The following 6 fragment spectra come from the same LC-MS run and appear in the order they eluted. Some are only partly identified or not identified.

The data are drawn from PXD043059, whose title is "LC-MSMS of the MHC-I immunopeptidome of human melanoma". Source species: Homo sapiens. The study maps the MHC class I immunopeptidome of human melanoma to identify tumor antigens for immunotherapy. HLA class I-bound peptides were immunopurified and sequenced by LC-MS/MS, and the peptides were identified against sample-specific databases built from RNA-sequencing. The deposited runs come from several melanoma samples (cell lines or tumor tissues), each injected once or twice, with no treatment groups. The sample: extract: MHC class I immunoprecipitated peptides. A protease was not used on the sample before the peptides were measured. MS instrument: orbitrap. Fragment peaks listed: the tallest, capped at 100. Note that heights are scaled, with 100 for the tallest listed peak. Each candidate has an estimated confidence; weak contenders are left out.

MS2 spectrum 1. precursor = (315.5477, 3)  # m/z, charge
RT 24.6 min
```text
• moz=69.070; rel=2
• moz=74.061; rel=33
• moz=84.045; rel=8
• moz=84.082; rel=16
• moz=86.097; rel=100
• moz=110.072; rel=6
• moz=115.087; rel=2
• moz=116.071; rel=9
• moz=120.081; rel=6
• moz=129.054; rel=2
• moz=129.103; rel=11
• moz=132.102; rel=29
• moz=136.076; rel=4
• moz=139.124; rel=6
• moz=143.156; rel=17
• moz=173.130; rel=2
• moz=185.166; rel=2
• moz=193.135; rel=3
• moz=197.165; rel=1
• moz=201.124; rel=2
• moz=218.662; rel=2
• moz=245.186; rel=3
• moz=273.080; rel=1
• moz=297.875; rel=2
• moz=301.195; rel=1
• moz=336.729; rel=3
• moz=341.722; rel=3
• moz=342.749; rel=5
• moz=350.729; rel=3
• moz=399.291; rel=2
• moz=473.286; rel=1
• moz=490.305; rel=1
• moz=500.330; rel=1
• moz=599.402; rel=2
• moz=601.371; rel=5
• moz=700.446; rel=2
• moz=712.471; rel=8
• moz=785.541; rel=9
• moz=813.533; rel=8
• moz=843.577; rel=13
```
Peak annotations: 74.061 = a1 | 84.082 = immonium K-NH3 | 86.097 = immonium L/I | 132.102 = y1 | 245.186 = y2 | 301.195 = b5^2 | 341.722 = b6-H2O^2 | 350.729 = b6^2 | 473.286 = b4 | 500.330 = SRKK internal | 601.371 = b5 | 700.446 = b6 | 785.541 = a7 | 813.533 = b7 | 843.577 = y7
Match: TSRKKVLL
How sure: strong
Share of listed intensity explained: 68%

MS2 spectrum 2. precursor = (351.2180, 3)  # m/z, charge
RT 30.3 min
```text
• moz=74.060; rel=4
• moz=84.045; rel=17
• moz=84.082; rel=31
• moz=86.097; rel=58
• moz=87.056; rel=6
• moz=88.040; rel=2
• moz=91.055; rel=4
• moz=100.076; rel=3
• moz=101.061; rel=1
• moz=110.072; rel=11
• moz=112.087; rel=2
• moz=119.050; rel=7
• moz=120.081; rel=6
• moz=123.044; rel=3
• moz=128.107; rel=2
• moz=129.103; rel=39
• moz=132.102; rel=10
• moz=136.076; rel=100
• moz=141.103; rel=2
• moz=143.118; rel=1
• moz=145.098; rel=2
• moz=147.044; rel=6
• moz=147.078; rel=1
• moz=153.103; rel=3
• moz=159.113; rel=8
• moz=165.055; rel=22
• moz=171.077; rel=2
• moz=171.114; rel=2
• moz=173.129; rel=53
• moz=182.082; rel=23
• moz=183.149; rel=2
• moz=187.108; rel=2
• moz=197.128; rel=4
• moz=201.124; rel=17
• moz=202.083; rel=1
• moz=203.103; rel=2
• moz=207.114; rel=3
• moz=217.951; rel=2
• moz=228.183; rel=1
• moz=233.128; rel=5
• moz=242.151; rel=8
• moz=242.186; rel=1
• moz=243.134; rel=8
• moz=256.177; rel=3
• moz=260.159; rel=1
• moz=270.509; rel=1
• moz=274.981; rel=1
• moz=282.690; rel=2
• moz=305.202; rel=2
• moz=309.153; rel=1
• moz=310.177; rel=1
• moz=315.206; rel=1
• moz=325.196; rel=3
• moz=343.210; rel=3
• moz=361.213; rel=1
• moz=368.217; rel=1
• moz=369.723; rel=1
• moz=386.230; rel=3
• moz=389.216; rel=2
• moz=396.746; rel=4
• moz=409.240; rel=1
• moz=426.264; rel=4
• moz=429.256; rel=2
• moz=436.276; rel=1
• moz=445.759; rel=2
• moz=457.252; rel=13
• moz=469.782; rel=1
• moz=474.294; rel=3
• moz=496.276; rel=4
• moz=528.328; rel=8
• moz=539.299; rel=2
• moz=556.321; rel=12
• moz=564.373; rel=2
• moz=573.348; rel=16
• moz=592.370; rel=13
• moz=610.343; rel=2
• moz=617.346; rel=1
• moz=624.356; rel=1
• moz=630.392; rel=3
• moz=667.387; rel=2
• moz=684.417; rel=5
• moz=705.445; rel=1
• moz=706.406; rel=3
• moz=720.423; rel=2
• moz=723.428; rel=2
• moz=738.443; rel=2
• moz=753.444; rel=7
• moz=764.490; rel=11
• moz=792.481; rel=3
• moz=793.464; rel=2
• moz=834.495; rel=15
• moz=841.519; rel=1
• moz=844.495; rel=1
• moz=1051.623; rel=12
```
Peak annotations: 84.045 = immonium Q-NH3 | 84.082 = immonium K-NH3 | 86.097 = immonium L/I | 110.072 = immonium H | 112.087 = immonium R-NH3 | 132.102 = y1 | 173.129 = a2 | 201.124 = b2 | 242.151 = y2-H2O | 243.134 = y2-NH3 | 260.159 = y2 | 396.746 = b7^2 | 426.264 = y7^2 | 474.294 = y8-NH3^2 | 624.356 = y5 | 706.406 = y6-NH3 | 723.428 = y6 | 764.490 = a7 | 792.481 = b7 | 834.495 = y7-NH3
Match: SLKVRAHQL
How sure: strong
Share of listed intensity explained: 38%
Probable second peptide in the scan: RVSNVKSVY, 3+, precursor 351.20. Ions: 182.082 = y1 | 256.177 = b2 | 343.210 = b3 | 457.252 = b4 | 496.276 = y4 | 556.321 = b5 | 684.417 = b6

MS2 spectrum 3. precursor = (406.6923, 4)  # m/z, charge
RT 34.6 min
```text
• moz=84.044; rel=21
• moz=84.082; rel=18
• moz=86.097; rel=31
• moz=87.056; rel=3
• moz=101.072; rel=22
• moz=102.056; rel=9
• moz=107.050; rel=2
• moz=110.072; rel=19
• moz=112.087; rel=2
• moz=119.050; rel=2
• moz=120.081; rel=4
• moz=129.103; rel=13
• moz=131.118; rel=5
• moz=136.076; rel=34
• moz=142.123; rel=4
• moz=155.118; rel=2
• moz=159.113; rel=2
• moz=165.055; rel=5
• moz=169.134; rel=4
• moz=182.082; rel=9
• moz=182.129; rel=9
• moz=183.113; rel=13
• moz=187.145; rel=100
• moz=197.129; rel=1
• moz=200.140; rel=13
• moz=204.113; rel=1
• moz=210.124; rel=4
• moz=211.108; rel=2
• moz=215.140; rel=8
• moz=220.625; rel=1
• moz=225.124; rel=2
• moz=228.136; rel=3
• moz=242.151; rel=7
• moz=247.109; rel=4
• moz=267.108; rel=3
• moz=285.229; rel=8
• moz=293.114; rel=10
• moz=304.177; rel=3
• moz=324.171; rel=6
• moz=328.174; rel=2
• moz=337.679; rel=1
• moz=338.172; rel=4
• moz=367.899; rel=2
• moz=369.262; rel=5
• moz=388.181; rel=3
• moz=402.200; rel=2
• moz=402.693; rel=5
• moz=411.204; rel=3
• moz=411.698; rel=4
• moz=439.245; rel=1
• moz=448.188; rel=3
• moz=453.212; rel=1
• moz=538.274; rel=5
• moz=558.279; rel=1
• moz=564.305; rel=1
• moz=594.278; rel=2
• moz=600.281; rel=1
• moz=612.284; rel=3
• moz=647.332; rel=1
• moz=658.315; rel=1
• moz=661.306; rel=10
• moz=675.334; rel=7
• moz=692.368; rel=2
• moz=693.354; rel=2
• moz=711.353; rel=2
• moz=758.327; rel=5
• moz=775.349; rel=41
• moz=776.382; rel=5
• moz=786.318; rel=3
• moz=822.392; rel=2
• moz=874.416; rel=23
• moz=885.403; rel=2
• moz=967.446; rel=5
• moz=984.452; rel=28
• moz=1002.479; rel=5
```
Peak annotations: none
Match: unknown

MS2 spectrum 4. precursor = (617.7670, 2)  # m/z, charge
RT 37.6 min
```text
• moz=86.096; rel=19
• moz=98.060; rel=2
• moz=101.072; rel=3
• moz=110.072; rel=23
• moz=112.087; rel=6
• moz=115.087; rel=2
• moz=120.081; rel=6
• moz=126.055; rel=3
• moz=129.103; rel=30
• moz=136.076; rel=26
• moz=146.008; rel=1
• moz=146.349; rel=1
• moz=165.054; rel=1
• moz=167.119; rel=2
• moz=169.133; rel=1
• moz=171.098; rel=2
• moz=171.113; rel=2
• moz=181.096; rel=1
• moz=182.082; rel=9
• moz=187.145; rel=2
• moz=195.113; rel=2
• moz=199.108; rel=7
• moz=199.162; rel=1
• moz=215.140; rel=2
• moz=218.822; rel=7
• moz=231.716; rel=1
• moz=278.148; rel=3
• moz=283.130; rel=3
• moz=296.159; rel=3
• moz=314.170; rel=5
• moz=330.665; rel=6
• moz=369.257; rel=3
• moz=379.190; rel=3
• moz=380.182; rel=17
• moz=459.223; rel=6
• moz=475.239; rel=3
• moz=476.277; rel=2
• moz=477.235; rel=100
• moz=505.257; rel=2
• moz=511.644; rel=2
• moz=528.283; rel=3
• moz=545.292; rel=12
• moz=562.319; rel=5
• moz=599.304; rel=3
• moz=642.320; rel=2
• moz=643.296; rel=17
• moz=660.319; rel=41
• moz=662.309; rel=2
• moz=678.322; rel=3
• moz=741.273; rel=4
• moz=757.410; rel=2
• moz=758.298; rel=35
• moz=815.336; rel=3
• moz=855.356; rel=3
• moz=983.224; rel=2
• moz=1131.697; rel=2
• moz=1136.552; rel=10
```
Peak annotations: none
Match: no peptide assigned

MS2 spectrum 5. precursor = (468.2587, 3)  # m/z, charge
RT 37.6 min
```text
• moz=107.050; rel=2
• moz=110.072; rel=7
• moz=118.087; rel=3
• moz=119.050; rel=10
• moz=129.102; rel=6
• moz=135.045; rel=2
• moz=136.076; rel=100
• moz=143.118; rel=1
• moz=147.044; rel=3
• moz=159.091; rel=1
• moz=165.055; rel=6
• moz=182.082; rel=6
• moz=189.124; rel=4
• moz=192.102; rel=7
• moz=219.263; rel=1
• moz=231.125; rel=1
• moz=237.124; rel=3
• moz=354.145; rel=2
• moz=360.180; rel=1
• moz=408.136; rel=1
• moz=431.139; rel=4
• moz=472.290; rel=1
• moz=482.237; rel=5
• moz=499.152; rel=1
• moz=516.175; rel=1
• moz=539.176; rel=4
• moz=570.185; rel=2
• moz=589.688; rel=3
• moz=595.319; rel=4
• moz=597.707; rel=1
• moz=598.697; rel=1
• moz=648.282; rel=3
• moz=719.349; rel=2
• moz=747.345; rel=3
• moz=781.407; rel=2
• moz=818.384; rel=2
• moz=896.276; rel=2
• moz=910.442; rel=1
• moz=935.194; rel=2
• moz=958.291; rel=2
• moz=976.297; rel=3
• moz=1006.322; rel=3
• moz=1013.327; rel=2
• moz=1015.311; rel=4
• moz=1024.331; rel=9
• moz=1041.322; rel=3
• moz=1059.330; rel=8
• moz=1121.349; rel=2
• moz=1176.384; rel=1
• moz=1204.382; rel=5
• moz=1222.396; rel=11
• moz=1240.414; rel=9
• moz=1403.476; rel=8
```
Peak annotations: 110.072 = immonium H | 136.076 = immonium Y | 159.091 = immonium W | 182.082 = y1 | 482.237 = y4 | 595.319 = y5 | 781.407 = y6 | 910.442 = y7
Match: KVKHEWLSGRY
How sure: strong
Share of listed intensity explained: 45%

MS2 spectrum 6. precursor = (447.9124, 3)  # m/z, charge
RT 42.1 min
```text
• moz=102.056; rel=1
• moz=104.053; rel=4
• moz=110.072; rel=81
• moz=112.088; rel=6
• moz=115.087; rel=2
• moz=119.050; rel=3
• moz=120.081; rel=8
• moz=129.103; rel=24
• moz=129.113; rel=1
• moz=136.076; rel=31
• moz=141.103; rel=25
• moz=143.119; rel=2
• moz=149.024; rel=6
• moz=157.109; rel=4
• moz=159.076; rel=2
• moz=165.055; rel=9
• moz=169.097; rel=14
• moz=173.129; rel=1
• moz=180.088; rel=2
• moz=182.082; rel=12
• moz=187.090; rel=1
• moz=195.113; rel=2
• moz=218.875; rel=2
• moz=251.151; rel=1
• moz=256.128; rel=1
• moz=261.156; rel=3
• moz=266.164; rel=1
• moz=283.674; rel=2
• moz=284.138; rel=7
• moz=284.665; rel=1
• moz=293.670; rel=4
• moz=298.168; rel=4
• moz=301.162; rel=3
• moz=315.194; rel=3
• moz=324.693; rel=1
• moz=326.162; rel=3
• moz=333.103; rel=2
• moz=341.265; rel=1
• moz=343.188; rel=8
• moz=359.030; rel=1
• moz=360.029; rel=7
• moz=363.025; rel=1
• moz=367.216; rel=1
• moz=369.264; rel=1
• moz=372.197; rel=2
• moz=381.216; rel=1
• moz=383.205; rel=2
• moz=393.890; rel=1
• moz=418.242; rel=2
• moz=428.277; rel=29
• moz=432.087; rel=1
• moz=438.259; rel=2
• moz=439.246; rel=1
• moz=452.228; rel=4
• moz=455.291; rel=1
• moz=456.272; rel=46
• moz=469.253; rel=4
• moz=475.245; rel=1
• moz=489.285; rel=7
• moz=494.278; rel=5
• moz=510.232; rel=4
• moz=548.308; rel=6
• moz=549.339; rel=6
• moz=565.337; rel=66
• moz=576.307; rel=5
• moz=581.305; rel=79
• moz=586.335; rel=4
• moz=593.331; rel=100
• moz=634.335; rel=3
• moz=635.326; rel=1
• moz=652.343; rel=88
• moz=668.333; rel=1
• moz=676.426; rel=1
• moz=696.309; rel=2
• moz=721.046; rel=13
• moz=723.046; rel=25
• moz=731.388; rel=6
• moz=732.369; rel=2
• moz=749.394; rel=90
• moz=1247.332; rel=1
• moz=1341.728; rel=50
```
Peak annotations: 110.072 = immonium H | 112.088 = immonium R-NH3 | 129.113 = a1 | 136.076 = immonium Y | 141.103 = PA-CO internal | 159.076 = AS internal | 169.097 = PA internal | 182.082 = y1 | 251.151 = IH internal | 256.128 = PAS internal | 301.162 = SGR internal | 315.194 = a2 | 326.162 = b2-NH3 | 343.188 = b2 | 372.197 = ASGR internal | 381.216 = b6^2 | 428.277 = a3 | 438.259 = b3-H2O | 439.246 = b3-NH3 | 456.272 = b3 | 469.253 = PASGR internal | 494.278 = y4 | 565.337 = a4 | 576.307 = b4-NH3 | 581.305 = y5 | 593.331 = b4 | 634.335 = y6-H2O | 652.343 = y6 | 731.388 = y7-H2O | 732.369 = y7-NH3 | 749.394 = y7 | 1341.728 = precursor
Match: RWIHPASGRVY
How sure: very strong
Share of listed intensity explained: 80%